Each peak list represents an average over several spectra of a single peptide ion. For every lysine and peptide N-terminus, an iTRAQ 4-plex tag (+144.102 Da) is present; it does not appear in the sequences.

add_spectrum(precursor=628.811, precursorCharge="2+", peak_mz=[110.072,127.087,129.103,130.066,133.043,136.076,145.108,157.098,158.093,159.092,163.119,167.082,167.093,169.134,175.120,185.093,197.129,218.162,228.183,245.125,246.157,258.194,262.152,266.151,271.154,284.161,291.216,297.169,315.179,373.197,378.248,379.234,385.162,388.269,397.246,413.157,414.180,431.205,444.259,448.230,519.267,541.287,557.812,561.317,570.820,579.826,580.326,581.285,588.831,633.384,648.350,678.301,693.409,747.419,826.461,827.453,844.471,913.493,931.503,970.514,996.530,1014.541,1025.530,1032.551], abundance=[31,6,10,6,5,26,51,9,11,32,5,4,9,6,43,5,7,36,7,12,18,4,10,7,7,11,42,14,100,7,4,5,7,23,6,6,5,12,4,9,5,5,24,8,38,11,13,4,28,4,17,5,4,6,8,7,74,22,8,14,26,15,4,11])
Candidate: TS(ph)PVSLWSR
Est. probability: 99%
Not ruled out: none
Calculated monoisotopic mass: 1255.6084 Da | Matched intensity: 56% | Bond coverage: 8 of 8 | Order not fixed by the main ion series: none
Peak identities: intact tag (145.108), y1-17 (158.093), imm W (159.092), int PV-28 (169.134), y1 (175.120), int PV (197.129), a1 (218.162), y2-17 (245.125), b1 (246.157), y2 (262.152), int PVS-18 (266.151), int PVS (284.161), b2-98 (315.179), a2 (385.162), int PVSL (397.246), b2 (413.157), y3-17 (431.205), y3 (448.230), y4 (561.317), precursor-98(2+) (579.826), precursor-98(2+) isotope (580.326), y5 (648.350), b5-18 (678.301), y6 (747.419), y7-18 (826.461), y7-18 isotope (827.453), y7 (844.471), y8-98 (913.493)

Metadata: The analysed material came from Plasmodium falciparum. Spectra were acquired by HCD fragmentation.